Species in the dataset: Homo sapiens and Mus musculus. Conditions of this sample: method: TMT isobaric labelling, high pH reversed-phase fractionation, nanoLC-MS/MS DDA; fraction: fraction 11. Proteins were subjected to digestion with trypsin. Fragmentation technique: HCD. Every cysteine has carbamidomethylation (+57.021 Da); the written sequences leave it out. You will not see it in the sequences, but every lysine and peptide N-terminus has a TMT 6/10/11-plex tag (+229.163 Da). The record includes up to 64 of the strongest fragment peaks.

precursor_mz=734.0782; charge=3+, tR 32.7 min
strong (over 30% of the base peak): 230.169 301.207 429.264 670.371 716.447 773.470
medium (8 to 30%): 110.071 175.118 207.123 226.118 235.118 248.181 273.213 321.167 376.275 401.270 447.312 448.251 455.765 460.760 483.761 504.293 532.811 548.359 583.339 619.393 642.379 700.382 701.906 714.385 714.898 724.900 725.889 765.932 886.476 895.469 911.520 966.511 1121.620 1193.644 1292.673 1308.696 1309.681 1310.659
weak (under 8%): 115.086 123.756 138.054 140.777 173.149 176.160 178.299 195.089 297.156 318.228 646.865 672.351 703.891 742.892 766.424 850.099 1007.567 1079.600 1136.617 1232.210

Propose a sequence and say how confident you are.
  AQPGSPQALGGPHGPATAK (confidence 99%)

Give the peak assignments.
{"376.28": "y1", "447.31": "y2", "548.36": "y3", "619.39": "y4", "716.45": "y5", "773.47": "y6", "455.77": "y7^2+", "504.29": "y8^2+", "532.81": "y9^2+", "1121.62": "y10", "765.93": "y14^2+", "886.48": "y17^2+", "301.21": "b1", "429.26": "b2", "583.34": "b4", "670.37": "b5", "966.51": "b8", "1079.60": "b9", "1136.62": "b10", "1193.64": "b11", "714.39": "b13^2+", "742.89": "b14^2+", "273.21": "a1", "401.27": "a2", "642.38": "a5", "195.09": "internal HG", "207.12": "internal PH-CO", "226.12": "internal QP", "235.12": "internal PH", "297.16": "internal PQA", "110.07": "imm. H", "230.17": "tag ion"}

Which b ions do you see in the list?
b1, b2, b4, b5, b8, b9, b10, b11, b13 and b14.